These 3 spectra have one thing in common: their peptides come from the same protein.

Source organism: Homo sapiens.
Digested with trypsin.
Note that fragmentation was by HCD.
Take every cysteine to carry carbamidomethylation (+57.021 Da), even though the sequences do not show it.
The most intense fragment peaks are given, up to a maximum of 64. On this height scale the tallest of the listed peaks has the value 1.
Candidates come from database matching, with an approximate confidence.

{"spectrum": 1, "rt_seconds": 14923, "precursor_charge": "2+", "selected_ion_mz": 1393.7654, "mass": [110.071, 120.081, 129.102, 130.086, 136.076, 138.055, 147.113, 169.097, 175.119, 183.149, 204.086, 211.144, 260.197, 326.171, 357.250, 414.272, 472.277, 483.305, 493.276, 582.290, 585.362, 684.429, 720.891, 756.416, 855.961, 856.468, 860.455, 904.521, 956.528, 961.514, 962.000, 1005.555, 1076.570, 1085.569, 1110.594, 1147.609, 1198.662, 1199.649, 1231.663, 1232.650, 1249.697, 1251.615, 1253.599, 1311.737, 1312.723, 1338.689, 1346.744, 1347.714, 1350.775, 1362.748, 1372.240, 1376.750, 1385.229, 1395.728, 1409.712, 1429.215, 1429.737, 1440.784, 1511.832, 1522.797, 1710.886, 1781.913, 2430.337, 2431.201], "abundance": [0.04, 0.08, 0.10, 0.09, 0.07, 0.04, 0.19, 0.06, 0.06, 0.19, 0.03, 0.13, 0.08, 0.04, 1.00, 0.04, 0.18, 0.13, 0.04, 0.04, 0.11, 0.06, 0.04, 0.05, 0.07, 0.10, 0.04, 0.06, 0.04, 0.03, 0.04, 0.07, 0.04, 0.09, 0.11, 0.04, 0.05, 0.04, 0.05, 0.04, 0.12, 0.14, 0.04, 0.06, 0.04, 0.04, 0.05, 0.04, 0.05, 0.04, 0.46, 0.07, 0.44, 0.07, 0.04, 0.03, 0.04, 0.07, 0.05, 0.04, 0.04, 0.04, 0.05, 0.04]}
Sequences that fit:
  [+43.0058]-GIIRPGTAFELLEAQAATGYVIDPIK (confidence 0.99)
What each peak is: 147.113 -> y1+ | 260.197 -> y2+ | 357.250 -> y3+ | 472.277 -> y4+ | 585.362 -> y5+ | 684.429 -> y6+ | 904.521 -> y8+ | 1005.555 -> y9+ | 1346.744 -> y13+ | 483.305 -> b4+ | 956.528 -> b9+ | 1085.569 -> b10+ | 1198.662 -> b11+ | 1311.737 -> b12+ | 1440.784 -> b13+ | 720.891 -> b13++ | 1511.832 -> b14+ | 756.416 -> b14++ | 855.961 -> b16++ | 129.102 -> y1-H2O+ | 130.086 -> y1-NH3+ | 961.514 -> b19-H2O++ | 962.000 -> b19-NH3++ | 1385.229 -> precursor-NH3++ | 183.149 -> internal-PI-CO | 211.144 -> internal-PI | 326.171 -> internal-IDP | 120.081 -> imm. F | 136.076 -> imm. Y | 856.468 -> b16++ 13C

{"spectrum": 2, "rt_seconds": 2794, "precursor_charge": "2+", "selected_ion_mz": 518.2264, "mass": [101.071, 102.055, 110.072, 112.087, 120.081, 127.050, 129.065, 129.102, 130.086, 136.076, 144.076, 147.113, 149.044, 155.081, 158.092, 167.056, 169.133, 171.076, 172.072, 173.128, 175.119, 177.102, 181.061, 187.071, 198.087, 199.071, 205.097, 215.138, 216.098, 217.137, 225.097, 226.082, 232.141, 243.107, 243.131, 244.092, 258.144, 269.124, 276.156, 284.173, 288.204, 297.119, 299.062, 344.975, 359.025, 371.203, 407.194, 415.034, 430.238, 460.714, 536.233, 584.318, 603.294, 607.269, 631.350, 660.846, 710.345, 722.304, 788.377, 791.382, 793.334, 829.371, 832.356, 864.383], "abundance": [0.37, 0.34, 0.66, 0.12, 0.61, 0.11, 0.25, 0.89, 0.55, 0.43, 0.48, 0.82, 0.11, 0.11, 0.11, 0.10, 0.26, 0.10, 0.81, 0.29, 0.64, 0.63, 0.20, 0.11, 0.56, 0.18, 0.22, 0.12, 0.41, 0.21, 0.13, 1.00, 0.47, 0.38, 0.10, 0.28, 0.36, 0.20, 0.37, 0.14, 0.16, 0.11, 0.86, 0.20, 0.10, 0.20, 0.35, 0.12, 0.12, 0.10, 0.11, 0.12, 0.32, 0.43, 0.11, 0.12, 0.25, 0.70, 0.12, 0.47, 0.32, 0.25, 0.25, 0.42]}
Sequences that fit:
  [+43.0058]-QAADAEMEK (confidence 0.99)
What each peak is: 147.113 -> y1+ | 276.156 -> y2+ | 407.194 -> y3+ | 536.233 -> y4+ | 607.269 -> y5+ | 722.304 -> y6+ | 793.334 -> y7+ | 864.383 -> y8+ | 172.072 -> b1+ | 243.107 -> b2+ | 129.102 -> y1-H2O+ | 130.086 -> y1-NH3+ | 258.144 -> y2-H2O+ | 225.097 -> b2-H2O+ | 226.082 -> b2-NH3+ | 297.119 -> b3-NH3+ | 144.076 -> a1+ | 101.071 -> imm. Q | 102.055 -> imm. E

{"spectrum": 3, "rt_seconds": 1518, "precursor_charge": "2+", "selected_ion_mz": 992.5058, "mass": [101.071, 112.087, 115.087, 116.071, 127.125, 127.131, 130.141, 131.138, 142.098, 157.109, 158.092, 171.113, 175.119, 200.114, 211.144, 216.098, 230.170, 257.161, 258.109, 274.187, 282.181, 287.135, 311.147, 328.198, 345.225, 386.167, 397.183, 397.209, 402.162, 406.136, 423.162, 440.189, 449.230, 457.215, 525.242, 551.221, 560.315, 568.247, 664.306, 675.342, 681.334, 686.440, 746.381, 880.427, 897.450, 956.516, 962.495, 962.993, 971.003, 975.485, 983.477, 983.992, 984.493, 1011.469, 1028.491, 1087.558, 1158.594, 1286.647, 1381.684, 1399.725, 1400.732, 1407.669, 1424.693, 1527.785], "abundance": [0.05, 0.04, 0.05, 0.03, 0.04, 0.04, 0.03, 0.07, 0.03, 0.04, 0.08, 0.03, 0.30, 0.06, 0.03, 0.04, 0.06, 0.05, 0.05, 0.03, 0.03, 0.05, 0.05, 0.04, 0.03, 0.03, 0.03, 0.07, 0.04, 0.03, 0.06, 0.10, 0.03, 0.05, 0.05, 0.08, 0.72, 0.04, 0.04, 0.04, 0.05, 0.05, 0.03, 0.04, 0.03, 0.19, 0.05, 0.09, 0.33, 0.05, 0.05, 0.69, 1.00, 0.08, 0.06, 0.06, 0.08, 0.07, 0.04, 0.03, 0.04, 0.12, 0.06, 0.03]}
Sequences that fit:
  [+43.0058]-RQEQIQAMPLADSQAVR (confidence 0.99)
What each peak is: 175.119 -> y1+ | 274.187 -> y2+ | 345.225 -> y3+ | 560.315 -> y5+ | 675.342 -> y6+ | 746.381 -> y7+ | 956.516 -> y9+ | 1087.558 -> y10+ | 1158.594 -> y11+ | 1286.647 -> y12+ | 1399.725 -> y13+ | 1527.785 -> y14+ | 200.114 -> b1+ | 457.215 -> b3+ | 897.450 -> b7+ | 1028.491 -> b8+ | 1424.693 -> b12+ | 157.109 -> y1-H2O+ | 158.092 -> y1-NH3+ | 257.161 -> y2-NH3+ | 328.198 -> y3-NH3+ | 311.147 -> b2-NH3+ | 440.189 -> b3-NH3+ | 568.247 -> b4-NH3+ | 681.334 -> b5-NH3+ | 880.427 -> b7-NH3+ | 1011.469 -> b8-NH3+ | 1407.669 -> b12-NH3+ | 983.992 -> precursor-NH3++ | 171.113 -> internal-AV | 211.144 -> internal-PL | 216.098 -> internal-SQ | 258.109 -> internal-QE | 282.181 -> internal-PLA | 287.135 -> internal-SQA | 386.167 -> internal-QEQ | 397.209 -> internal-PLAD | 402.162 -> internal-ADSQ | 101.071 -> imm. Q | 112.087 -> imm. R-NH3 | 984.493 -> precursor-NH3++ 13C | 1400.732 -> y13+ 13C

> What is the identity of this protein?
Plectin (PLEC, Q15149).